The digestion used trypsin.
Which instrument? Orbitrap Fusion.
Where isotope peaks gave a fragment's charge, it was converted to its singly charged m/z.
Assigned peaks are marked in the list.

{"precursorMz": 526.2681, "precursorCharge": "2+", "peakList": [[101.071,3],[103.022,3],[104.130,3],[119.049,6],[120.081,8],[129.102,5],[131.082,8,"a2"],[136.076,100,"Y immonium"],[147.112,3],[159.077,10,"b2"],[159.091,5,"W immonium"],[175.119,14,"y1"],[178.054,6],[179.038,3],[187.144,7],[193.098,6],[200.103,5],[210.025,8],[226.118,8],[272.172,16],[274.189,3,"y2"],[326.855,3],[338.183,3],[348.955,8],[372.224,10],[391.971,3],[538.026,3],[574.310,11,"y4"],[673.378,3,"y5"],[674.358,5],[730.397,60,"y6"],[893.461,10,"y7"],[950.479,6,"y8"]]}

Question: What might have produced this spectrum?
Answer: TGYGVNWVR [firm, 99%]

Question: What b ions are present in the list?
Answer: b2.

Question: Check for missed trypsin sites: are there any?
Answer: Count: 0.

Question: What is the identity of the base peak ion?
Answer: m/z 136.076 is identified as Y immonium, representing the immonium ion of tyrosine.

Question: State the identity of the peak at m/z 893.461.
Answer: The peak at m/z 893.461 is the ion y7, which here means the last 7 residues (YGVNWVR), charge 1+.